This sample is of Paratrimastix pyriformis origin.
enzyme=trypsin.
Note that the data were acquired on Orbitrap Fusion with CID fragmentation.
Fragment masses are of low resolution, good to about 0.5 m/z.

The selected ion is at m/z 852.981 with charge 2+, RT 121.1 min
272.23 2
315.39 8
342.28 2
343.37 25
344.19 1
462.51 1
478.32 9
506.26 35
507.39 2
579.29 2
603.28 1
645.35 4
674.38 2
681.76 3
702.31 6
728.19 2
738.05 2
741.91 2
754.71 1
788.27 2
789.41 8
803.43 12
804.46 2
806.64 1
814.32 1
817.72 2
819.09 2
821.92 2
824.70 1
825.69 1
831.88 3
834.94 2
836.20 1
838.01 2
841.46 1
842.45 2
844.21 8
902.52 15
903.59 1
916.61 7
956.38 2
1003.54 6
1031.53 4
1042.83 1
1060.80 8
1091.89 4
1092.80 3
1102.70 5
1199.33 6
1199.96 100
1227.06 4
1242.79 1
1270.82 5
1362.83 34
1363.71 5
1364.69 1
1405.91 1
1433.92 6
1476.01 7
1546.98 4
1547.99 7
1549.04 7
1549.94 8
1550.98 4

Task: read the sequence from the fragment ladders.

Precursor at m/z 852.981 and 2+, hence neutral mass 1703.947 Da.

y series read C-terminus first; origin at water plus a proton (19.018):
y2 272.23: +253.21 = a gap consistent with P + R
y? 645.35: +373.12 = a gap (residues unknown)
y? 702.31: +56.96 = G
y? 789.41: +87.10 = S
y? 902.52: +113.11 = L/I
y? 1031.53: +129.01 = E
y? 1102.70: +71.17 = A
y? 1199.96: +97.26 = P
y? 1362.83: +162.87 = Y
Whole peptide (MH+) minus the last y ion: 342.12 = L/I with the terminal +229.16

b ladder, read from the N-terminal end, beginning with a proton (1.007):
b1 343.37: +342.36 = L/I with the terminal +229.16
b2 506.26: +162.89 = Y
b4 674.38: +168.12 = a gap consistent with A + P
b5 803.43: +129.05 = E
b6 916.61: +113.18 = L/I
b7 1003.54: +86.93 = S
b8 1060.80: +57.26 = G
b10 1270.82: +210.02 = a gap consistent with L/I + P
b11 1433.92: +163.10 = Y
Difference between MH+ less water and the last b ion: 253.02 = a gap consistent with P + R

The steps fix [+229.1629]-LYPAELSG<gap 210.02>Y<gap 253.21>, where a mass stands for residues that they leave open. L = Leu or Ile.

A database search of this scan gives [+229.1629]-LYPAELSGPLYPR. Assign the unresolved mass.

210.02 Da is PL, whose residues add up to 210.137.
253.21 Da is PR, whose residues add up to 253.154.
Peptide mass: 1703.945 Da (calculated).

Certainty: confident, 99%
Matched peaks: y_2 at 272.23, a_1 at 315.39, b_1 at 343.37, a_2 at 478.32, b_2 at 506.26, b_2 isotope at 507.39, y_5 at 645.35, b_4 at 674.38, y_6 at 702.31, y_7 at 789.41, b_5 at 803.43, b_5 isotope at 804.46, precursor-H2O++ at 844.21, y_8 at 902.52, y_8 isotope at 903.59, b_6 at 916.61, b_7 at 1003.54, y_9 at 1031.53, b_8 at 1060.80, y_10 at 1102.70, y_11 at 1199.96, b_10 at 1270.82, y_12 at 1362.83, y_12 isotope at 1363.71, b_11 at 1433.92